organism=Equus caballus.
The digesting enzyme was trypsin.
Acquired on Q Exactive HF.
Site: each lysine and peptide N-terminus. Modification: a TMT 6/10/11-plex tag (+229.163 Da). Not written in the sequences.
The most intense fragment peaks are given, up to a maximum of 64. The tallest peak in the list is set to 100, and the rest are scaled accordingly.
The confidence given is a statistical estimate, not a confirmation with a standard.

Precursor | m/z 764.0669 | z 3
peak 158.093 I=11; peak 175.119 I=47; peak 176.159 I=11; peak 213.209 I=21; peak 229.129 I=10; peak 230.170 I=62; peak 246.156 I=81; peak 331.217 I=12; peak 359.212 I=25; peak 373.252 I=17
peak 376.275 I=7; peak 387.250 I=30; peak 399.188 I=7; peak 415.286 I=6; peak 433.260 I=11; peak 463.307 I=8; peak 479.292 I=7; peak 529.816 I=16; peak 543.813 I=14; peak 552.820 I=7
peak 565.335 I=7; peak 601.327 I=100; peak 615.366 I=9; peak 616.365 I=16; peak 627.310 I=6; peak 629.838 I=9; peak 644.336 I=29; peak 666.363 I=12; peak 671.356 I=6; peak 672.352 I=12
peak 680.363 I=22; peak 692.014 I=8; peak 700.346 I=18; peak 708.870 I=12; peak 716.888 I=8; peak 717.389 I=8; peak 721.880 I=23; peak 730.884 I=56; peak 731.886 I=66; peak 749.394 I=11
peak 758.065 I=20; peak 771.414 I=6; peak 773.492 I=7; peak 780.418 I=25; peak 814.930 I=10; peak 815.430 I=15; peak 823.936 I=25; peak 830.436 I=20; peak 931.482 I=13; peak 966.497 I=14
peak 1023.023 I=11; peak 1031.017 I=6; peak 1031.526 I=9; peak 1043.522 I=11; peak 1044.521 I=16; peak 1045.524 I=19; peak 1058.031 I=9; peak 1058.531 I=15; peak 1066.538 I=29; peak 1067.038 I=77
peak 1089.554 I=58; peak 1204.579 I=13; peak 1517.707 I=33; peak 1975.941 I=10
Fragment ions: 175.119 is y1 +R | 246.156 is y2 +A | 644.336 is y6 | 830.436 is y8 +VS | 931.482 is y9 +T | 1089.554 is y11 +GT | 1204.579 is y12 +D | 1517.707 is y15 +PSE | 966.497 is y17^2 +GK | 359.212 is b1 +E | 773.492 is b3 +GK | 387.250 is b3^2 | 479.292 is b5^2 +PS | 543.813 is b6^2 +E | 601.327 is b7^2 +D | 629.838 is b8^2 +G | 680.363 is b9^2 +T | 730.884 is b10^2 +T | 780.418 is b11^2 +V | 823.936 is b12^2 +S | 1023.023 is b16^2 | 158.093 is y1-NH3 | 229.129 is y2-NH3 | 627.310 is y6-NH3 | 671.356 is b9-H2O^2 | 721.880 is b10-H2O^2 | 771.414 is b11-H2O^2 | 814.930 is b12-H2O^2 | 815.430 is b12-NH3^2 | 331.217 is a1 | 758.065 is parent-H2O^3 | 399.188 is int(PTAE) | 415.286 is int(GK) | 230.170 is intact tag
Candidate: EGKPSEDGTTVSPTAEAR, probability 0.99
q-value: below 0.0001
Protein's organism: Equus caballus
Observed mass: 2289.179 Da
Stretches of unproven order: G2-K3, P4-S5, P13-E16